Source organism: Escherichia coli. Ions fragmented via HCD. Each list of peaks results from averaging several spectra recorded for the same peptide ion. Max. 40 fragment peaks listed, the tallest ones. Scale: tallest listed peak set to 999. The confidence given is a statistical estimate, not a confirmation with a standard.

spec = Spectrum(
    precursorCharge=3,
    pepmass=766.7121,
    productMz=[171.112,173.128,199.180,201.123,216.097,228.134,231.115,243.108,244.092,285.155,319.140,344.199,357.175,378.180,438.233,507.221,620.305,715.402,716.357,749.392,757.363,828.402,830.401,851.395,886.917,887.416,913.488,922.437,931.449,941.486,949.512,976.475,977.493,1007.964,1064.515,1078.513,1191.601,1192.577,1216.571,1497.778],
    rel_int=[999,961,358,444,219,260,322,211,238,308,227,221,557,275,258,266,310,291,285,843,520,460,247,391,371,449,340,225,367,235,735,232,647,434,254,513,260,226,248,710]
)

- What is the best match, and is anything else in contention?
  AVLGNAANEEIM[+15.9949]QLAHLEC[+57.0215]AK
Estimated confidence: very high

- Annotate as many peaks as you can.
  b2 171.112; y2-NH3 201.123; internal GNA 243.108; internal LGN 285.155; y3 378.180; b5-NH3 438.233; y4 507.221; y5 620.305; y6 757.363; y7 828.402; y14 2+ 851.395; y15 2+ 886.917; y15 2+ isotope 887.416; y16 2+ 922.437; y8 941.486; y18 2+ 1007.964; y19 2+ 1064.515; y10 1216.571